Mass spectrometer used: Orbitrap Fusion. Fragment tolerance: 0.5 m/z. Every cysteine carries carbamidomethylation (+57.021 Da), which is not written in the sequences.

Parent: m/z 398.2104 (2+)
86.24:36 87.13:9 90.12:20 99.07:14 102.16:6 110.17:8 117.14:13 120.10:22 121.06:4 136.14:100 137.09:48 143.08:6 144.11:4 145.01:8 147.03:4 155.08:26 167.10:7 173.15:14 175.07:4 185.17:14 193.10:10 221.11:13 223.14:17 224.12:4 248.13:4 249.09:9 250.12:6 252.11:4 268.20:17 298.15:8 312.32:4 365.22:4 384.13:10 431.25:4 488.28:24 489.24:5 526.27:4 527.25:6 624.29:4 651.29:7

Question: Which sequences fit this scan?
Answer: GSYGYIK(+8)
Confidence: 99%

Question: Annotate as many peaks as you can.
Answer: 155.08: y_1+ +K(+8); 268.20: y_2+ +I; 431.25: y_3+ +Y; 488.28: y_4+ +G; 651.29: y_5+ +Y; 145.01: b_2+ +GS; 365.22: b_4+ +YG; 117.14: a_2+; 86.24: imm(L/I); 136.14: imm(Y); 489.24: y_4+ 13C